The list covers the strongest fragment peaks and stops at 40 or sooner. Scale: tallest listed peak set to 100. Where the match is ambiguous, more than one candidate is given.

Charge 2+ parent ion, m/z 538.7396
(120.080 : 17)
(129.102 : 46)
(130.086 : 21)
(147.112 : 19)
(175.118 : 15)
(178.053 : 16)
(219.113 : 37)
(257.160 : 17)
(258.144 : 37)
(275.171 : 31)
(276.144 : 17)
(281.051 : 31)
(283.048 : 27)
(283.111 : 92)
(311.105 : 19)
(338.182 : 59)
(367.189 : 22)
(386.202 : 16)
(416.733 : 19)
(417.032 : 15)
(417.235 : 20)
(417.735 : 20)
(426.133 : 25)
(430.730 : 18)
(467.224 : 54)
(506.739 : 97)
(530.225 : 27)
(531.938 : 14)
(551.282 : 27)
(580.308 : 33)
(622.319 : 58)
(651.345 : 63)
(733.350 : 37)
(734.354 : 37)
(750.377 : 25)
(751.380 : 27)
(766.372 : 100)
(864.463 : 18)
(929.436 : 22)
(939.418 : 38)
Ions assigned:
y(1)	175.118
y(2)	338.182
y(3)	467.224
y(4)	580.308
y(5)	651.345
y(6)	766.372
y(7)	929.436
b(2)	311.105
b(3)	426.133
a(2)	283.111
precursor-CH4SO(2+)	506.739
precursor-NH3(2+)	530.225
Call: M(ox)YDAIEYR
Probability: 99%
Mods: oxidation on M1 | Elemental formula: C47H69N11O16S | Mass error: +0.2 ppm | Bond coverage: 7 of 7 | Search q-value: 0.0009 | Order taken from the database: none

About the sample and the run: Experimental condition: material: biological traces on historical clothing; extract: SDS-PAGE single band, trypsin digest. Protease for the digest: trypsin. Data were collected on Orbitrap Astral.